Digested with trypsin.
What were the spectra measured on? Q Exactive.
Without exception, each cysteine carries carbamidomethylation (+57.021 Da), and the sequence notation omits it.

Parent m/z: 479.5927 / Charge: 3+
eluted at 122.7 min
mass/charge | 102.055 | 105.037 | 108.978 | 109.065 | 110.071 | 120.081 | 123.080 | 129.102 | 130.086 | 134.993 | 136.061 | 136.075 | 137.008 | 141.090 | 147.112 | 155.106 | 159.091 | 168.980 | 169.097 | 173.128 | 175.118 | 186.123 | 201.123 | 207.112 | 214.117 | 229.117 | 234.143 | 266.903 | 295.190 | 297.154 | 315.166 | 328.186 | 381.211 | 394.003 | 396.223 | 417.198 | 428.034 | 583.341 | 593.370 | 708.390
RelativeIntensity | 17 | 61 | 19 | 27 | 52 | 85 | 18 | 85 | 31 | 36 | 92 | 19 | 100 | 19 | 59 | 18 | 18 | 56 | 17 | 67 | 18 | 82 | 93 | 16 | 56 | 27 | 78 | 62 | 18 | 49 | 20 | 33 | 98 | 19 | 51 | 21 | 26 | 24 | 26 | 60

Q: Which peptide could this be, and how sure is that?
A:
1) NVTVTDVDIVFSK [99%]

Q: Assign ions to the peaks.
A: 109.065 is y2-NH3++, 120.081 is imm(F), 129.102 is y1-H2O, 130.086 is y1-NH3, 147.112 is y1, 173.128 is internal VT-CO, 186.123 is a2, 201.123 is internal VT, 214.117 is b2, 229.117 is internal DI, 234.143 is y2, 297.154 is b3-H2O, 315.166 is b3, 328.186 is internal VDI, 381.211 is y3, 396.223 is b4-H2O, 417.198 is internal TVTD, 708.390 is y6

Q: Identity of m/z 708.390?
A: The peak at m/z 708.390 is the ion y6, which here means the last 6 residues (DIVFSK), charge 1+.

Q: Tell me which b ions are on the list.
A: b2 and b3.

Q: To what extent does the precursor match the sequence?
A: A theoretical m/z of 479.5926 puts the error at +0.3 ppm.

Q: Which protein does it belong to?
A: Tubulin polymerization-promoting protein (Tppp, D3ZQL7, Rattus norvegicus), residues 89 to 101 (not unique: other genes encoding it, 2).